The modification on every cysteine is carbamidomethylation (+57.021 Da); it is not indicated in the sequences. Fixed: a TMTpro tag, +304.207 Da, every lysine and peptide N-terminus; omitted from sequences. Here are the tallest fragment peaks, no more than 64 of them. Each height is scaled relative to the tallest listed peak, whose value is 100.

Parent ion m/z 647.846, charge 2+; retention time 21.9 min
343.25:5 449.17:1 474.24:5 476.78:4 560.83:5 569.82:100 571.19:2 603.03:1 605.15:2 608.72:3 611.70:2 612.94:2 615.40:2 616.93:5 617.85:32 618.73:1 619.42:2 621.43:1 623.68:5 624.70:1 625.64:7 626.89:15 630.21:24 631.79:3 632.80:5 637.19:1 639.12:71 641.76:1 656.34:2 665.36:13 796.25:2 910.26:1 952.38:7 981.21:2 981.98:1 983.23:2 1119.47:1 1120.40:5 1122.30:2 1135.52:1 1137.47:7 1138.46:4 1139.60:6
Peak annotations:
343.25,y3 +PAR
630.21,y5 +MR
665.36,b4
952.38,b6 +MR
476.78,b6^2
1120.40,b8 +PA
560.83,b8^2
639.12,parent-H2O^2
Candidates: {"SGSEMRPAR": "95%"}
Molecular formula: C46[13C]7H92N16[15N]2O17S
Backbone bonds with an ion: 3 of 8
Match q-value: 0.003
Source protein: Sorbin and SH3 domain-containing protein 1 (SORBS1, Q9BX66)
Position in protein: 791-799
Precursor neutral mass: 1293.677 Da
Order not fixed by the main ion series: S1-E4, M5-R6, P7-A8

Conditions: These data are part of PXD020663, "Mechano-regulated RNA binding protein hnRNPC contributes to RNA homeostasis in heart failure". Organism of origin: Homo sapiens. Proteins were digested with trypsin. Measured on Orbitrap Fusion Lumos (CID). Fragment m/z values are accurate only to about 0.5.